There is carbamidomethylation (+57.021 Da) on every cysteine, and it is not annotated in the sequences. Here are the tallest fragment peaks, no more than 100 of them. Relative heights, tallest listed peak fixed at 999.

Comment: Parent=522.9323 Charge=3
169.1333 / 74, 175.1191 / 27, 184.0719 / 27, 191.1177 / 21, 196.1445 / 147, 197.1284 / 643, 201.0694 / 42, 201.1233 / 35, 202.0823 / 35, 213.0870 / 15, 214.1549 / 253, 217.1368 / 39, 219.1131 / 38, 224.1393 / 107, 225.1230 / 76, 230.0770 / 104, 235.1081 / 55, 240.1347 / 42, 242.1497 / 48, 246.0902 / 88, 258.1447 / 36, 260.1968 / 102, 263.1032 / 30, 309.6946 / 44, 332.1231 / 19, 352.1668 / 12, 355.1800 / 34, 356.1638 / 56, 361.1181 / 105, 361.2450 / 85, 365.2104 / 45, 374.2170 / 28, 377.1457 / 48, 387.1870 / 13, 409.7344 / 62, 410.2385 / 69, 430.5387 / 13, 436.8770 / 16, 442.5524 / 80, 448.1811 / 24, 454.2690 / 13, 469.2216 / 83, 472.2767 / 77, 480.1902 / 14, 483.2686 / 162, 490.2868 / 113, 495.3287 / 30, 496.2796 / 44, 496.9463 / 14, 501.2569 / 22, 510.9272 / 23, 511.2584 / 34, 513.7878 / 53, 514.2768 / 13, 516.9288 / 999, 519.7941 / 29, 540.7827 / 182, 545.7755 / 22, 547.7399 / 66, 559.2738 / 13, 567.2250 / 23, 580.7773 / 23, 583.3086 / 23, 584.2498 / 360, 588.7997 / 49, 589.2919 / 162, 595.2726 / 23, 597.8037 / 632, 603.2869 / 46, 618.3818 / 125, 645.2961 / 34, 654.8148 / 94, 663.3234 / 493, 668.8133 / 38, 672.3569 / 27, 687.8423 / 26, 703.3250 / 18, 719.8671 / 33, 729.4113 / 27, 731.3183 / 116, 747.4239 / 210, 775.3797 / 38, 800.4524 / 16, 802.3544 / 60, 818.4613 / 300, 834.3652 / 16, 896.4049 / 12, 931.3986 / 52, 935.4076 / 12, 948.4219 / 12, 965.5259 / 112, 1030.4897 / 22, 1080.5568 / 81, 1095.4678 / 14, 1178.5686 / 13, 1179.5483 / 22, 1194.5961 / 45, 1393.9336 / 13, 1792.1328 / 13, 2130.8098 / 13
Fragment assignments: 260.1968 y2; 361.2450 y3; 490.2868 y4; 618.3818 y5; 309.6946 y5 2+; 747.4239 y6; 374.2170 y6 2+; 818.4613 y7; 409.7344 y7 2+; 965.5259 y8; 483.2686 y8 2+; 1080.5568 y9; 540.7827 y9 2+; 1194.5961 y10; 597.8037 y10 2+; 663.3234 y11 2+; 442.5524 y11 3+; 719.8671 y12 2+; 242.1497 b2; 472.2767 y4-H2O; 729.4113 y6-H2O; 365.2104 y6-H2O 2+; 800.4524 y7-H2O; 588.7997 y10-H2O 2+; 589.2919 y10-NH3 2+; 654.8148 y11-NH3 2+; 224.1393 b2-H2O; 225.1230 b2-NH3; 355.1800 b3-H2O; 356.1638 b3-NH3; 469.2216 b4-H2O; 584.2498 b5-H2O; 731.3183 b6-H2O; 802.3544 b7-H2O; 931.3986 b8-H2O; 645.2961 b11-H2O 2+; 214.1549 a2; 516.9288 prec-H2O 3+; 191.1177 internal FA-CO; 202.0823 internal ND-CO; 219.1131 internal FA; 230.0770 internal ND; 235.1081 internal DF-CO; 240.1347 internal EK-H2O; 246.0902 internal MN; 258.1447 internal EK; 263.1032 internal DF; 361.1181 internal MND; 377.1457 internal NDF; 387.1870 internal EKE; 448.1811 internal NDFA
Candidates, best first:
  QLMNDFAEKETLK - very strong, 99%
Mods: none
Molecular formula: C68H111N17O23S
Matched intensity: 76%
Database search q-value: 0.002
Neutral mass: 1565.775 Da
Termini: one end was not made by the enzyme
Residues the ladder does not order: L12-K13

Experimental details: Organism: Homo sapiens. MRN (Expi293F) with 80 bp dsDNA, ATP and ATM crosslinked with BS3, SDS-PAGE, in-gel trypsin digestion, C18 StageTips; EASY-nLC 1200 55 cm C18 column, Orbitrap Exploris 480 DDA top10, stepped HCD; xiSEARCH crosslink search. Sample conditions: material: purified recombinant MRN complex with ATM and DNA; strain: Expi293F (expression host); treatment: BS3 crosslinking with 80 bp dsDNA, ATP and ATM; extract: in-gel trypsin digest. enzyme=trypsin. Data acquired on Orbitrap Exploris 480. The peak lists were processed by MaxQuant, which moves fragments of known charge to their 1+ m/z.